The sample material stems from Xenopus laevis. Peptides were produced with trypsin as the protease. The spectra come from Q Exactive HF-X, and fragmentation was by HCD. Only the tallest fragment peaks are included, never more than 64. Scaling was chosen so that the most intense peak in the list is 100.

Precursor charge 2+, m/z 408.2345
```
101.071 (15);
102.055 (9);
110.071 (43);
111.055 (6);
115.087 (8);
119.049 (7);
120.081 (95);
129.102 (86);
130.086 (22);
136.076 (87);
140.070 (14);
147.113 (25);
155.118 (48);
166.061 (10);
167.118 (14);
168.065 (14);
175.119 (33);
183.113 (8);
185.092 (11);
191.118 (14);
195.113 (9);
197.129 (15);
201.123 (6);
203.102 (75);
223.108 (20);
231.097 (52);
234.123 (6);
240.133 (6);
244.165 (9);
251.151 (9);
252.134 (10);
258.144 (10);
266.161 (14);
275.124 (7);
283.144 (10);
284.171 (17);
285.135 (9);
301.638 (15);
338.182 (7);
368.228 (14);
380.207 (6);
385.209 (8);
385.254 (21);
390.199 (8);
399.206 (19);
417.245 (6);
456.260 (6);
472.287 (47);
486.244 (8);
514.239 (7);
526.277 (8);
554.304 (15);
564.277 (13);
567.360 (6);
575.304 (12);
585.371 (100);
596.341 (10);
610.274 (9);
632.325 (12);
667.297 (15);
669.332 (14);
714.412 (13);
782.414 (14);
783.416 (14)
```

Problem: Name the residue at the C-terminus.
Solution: Arginine (R).

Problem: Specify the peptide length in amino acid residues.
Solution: A total of 7 residues.

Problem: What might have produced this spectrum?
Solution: TELSPLR, confident, 99%

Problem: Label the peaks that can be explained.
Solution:
- y1, 175.12
- y3, 385.25
- y4, 472.29
- y5, 585.37
- y6, 714.41
- b2, 231.10
- y3-NH3, 368.23
- y5-H2O, 567.36
- a2, 203.10
- immonium E, 102.06

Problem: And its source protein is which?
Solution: SPARC (sparc, P36378), residues 247 to 253 (other genes whose proteins hold it: 2).

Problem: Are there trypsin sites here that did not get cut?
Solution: Missed sites: 0.

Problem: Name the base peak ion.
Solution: Ion: y5. m/z: 585.371. Corresponds to the last 5 residues (LSPLR), charge 1+.

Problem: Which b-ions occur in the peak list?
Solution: b2.